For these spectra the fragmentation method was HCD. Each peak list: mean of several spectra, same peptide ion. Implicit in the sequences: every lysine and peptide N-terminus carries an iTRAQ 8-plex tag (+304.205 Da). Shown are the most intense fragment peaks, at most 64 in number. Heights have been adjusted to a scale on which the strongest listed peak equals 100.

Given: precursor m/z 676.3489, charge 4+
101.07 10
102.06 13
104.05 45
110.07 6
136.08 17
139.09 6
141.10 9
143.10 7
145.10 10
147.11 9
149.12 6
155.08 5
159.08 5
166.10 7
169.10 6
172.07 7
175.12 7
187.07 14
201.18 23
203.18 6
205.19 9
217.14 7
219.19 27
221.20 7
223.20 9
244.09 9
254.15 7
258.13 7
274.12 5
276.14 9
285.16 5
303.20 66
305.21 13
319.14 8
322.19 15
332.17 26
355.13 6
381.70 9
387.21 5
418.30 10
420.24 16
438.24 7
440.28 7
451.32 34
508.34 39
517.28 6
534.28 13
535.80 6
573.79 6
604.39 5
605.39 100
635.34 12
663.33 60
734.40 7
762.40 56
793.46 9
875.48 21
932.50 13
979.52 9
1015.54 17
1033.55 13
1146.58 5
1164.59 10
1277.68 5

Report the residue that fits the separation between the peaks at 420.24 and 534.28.
Here the gap is 114.04, a match for asparagine (N) with its residue mass of 114.04.

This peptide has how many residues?
Its length is 20 residues.

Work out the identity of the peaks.
mz,ion
451.32,y1 +K
508.34,y2 +G
605.39,y3 +P
303.20,y3^2+
793.46,y5 +GM
979.52,y7 +GE
420.24,b1 +D
534.28,b2 +N
663.33,b3 +E
762.40,b4 +V
875.48,b5 +L
932.50,b6 +G
1033.55,b7 +T
1164.59,b8 +M
1277.68,b9 +I
1015.54,b7-18
1146.58,b8-18
635.34,a3
734.40,a4
155.08,int. PG
159.08,int. GT
172.07,int. GN
187.07,int. GE
244.09,int. NE
276.14,int. FQ
285.16,int. IGN
319.14,int. GNF
101.07,imm. Q
102.06,imm. E
104.05,imm. M
305.21,whole tag

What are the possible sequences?
DNEVLGTMIGNFQGEGMPGK
ID confidence: 99%

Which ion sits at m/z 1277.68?
The signal at m/z 1277.68 is annotated b9: the first 9 residues (DNEVLGTMI), charge 1+.

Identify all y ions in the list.
y1, y2, y3, y5 and y7.